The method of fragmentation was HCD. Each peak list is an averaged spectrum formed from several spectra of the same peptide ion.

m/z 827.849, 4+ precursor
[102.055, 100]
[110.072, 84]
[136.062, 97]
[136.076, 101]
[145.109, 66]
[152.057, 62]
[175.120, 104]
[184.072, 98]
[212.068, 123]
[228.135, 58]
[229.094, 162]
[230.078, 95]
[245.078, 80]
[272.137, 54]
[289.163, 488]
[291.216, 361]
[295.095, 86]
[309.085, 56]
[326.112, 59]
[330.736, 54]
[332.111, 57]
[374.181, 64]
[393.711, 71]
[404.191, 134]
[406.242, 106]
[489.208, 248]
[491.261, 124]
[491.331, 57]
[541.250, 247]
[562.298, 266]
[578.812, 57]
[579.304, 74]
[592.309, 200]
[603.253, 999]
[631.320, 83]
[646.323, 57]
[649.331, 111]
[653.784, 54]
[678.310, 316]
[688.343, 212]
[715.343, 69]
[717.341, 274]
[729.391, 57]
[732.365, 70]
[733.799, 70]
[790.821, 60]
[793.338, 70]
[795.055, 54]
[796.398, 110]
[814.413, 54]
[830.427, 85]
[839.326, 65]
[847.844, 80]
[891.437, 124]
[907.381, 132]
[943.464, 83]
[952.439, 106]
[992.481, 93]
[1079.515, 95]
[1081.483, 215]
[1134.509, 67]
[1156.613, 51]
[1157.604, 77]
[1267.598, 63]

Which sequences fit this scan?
{"[iTRAQ4plex]-NDDNIINNNNDDVNNC[Carbamidomethyl]GDNINDHHDNR": "firm"}

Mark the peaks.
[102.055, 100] none
[110.072, 84] immonium H
[136.062, 97] none
[136.076, 101] none
[145.109, 66] whole tag
[152.057, 62] none
[175.120, 104] y1
[184.072, 98] none
[212.068, 123] none
[228.135, 58] int NI
[229.094, 162] int NN
[230.078, 95] int DN
[245.078, 80] none
[272.137, 54] y2-17
[289.163, 488] y2
[291.216, 361] none
[295.095, 86] none
[309.085, 56] none
[326.112, 59] none
[330.736, 54] none
[332.111, 57] none
[374.181, 64] b2
[393.711, 71] none
[404.191, 134] y3
[406.242, 106] none
[489.208, 248] b3
[491.261, 124] none
[491.331, 57] none
[541.250, 247] y4
[562.298, 266] none
[578.812, 57] none
[579.304, 74] none
[592.309, 200] none
[603.253, 999] b4
[631.320, 83] none
[646.323, 57] none
[649.331, 111] none
[653.784, 54] y11^2
[678.310, 316] y5
[688.343, 212] none
[715.343, 69] none
[717.341, 274] none
[729.391, 57] none
[732.365, 70] none
[733.799, 70] y12^2
[790.821, 60] y13^2
[793.338, 70] y6
[795.055, 54] none
[796.398, 110] none
[814.413, 54] none
[830.427, 85] none
[839.326, 65] y14-17^2
[847.844, 80] y14^2
[891.437, 124] none
[907.381, 132] y7
[943.464, 83] b7
[952.439, 106] none
[992.481, 93] none
[1079.515, 95] none
[1081.483, 215] none
[1134.509, 67] y9
[1156.613, 51] none
[1157.604, 77] none
[1267.598, 63] none